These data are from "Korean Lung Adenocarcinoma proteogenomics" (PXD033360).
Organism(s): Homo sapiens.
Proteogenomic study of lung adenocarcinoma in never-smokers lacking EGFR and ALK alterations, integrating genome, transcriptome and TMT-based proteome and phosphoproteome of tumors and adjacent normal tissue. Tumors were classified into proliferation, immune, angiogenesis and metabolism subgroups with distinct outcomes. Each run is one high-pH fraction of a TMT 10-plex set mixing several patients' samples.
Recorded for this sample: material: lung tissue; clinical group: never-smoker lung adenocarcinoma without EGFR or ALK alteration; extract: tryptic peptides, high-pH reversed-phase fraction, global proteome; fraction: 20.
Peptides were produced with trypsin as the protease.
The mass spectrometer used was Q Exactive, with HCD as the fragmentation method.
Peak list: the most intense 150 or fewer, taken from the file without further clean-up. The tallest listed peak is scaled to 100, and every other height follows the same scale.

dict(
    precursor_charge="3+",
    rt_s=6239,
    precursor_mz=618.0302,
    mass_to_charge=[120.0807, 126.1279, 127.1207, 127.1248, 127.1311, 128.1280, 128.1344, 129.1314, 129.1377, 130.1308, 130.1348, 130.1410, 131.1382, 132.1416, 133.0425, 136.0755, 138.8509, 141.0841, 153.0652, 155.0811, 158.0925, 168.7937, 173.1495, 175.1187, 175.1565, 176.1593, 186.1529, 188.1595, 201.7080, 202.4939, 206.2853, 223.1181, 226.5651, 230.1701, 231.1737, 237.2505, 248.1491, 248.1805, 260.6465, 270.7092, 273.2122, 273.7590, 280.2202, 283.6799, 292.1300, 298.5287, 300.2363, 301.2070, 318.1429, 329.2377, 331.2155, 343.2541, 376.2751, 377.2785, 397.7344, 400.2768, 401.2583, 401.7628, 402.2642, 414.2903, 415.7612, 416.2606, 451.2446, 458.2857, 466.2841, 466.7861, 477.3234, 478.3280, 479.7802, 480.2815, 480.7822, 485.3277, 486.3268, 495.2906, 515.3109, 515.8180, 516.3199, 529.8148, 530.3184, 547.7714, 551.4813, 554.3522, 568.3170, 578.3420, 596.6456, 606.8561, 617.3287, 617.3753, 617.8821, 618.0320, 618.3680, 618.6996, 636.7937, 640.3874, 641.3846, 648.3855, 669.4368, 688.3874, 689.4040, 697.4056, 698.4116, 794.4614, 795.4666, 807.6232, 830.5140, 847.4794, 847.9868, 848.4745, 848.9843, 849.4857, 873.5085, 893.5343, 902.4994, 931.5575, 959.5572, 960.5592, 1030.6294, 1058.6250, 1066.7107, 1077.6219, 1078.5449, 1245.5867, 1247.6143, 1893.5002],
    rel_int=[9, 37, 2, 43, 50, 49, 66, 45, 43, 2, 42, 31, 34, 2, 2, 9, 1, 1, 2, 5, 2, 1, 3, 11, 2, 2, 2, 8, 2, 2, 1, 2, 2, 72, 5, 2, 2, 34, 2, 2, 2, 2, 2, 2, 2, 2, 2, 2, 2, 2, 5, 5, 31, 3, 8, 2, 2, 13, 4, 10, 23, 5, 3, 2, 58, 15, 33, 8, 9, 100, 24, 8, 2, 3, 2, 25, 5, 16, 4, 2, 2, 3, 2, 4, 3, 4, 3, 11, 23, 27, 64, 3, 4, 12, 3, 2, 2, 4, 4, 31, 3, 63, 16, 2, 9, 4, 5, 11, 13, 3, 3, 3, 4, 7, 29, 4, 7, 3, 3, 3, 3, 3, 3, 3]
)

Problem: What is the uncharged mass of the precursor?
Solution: Result 1851.069 Da; calc: (m/z − 1.00728) × 3.

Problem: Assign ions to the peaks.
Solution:
126.13	tag reporter
127.12	tag reporter
127.12	tag reporter
127.13	tag reporter
128.13	tag reporter
128.13	tag reporter
129.13	tag reporter
129.14	tag reporter
130.13	tag reporter
130.13	tag reporter
130.14	tag reporter
131.14	tag reporter
132.14	tag reporter iso1
136.08	immonium Y
155.08	PG internal
230.17	tag ion
231.17	tag ion iso1
318.14	PGY internal
376.28	y(1)
377.28	y(1) iso1
397.73	y(5)(2+)
415.76	b(3)(2+)
416.26	b(3)(2+) iso1
477.32	y(2)
478.33	y(2) iso1
480.28	b(4)(2+)
480.78	b(4)(2+) iso1
529.81	b(5)(2+)
530.32	b(5)(2+) iso1
578.34	b(6)(2+)
606.86	b(7)(2+)
618.03	p(3+)
640.39	y(3)
688.39	b(8)(2+)
697.41	y(4)
698.41	y(4) iso1
794.46	y(5)
795.47	y(5) iso1
830.51	b(3)
893.53	y(6)
931.56	a(4)
959.56	b(4)
960.56	b(4) iso1
1030.63	a(5)
1058.63	b(5)

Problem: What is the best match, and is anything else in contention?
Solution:
- (tmt)-K(tmt)NEEVPGYTK(tmt)	confident

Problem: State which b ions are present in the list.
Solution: b3, b4, b5, b6, b7 and b8.

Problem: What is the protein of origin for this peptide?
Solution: 5'-3' exoribonuclease 1 (XRN1, Q8IZH2), residues 962 to 971.

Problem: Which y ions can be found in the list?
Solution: y1, y2, y3, y4, y5 and y6.